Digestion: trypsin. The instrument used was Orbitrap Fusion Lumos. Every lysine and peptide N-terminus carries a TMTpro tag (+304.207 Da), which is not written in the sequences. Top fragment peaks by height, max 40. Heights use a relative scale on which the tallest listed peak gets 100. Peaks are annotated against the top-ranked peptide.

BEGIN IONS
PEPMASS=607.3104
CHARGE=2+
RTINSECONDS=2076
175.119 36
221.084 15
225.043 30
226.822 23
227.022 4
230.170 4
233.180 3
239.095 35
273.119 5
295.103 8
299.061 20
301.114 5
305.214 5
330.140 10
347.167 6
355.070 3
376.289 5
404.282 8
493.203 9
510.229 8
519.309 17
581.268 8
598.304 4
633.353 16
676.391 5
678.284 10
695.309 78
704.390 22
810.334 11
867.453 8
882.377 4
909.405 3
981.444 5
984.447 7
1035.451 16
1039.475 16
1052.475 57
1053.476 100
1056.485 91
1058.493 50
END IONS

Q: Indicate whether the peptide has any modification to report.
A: No, nothing to report.

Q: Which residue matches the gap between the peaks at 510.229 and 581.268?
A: Peak-to-peak difference 71.039; matches alanine (A), residue mass 71.037.

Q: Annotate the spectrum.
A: 175.12 y1 +R | 347.17 y3 +GD | 510.23 y4 +Y | 581.27 y5 +A | 695.31 y6 +N | 810.33 y7 +D | 404.28 b1 +V | 519.31 b2 +D | 633.35 b3 +N | 704.39 b4 +A | 867.45 b5 +Y | 273.12 y2-NH3 | 330.14 y3-NH3 | 493.20 y4-NH3 | 678.28 y6-NH3 | 376.29 a1 | 676.39 a4 | 598.30 p-H2O^2+ | 301.11 int. DNA | 305.21 whole tag

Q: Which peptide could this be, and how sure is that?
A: VDNAYGDR
Estimated probability: 0.99

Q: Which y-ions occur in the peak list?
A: y1, y3, y4, y5, y6 and y7.

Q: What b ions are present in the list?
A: b1, b2, b3, b4 and b5.

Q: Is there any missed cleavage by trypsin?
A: Missed sites: 0.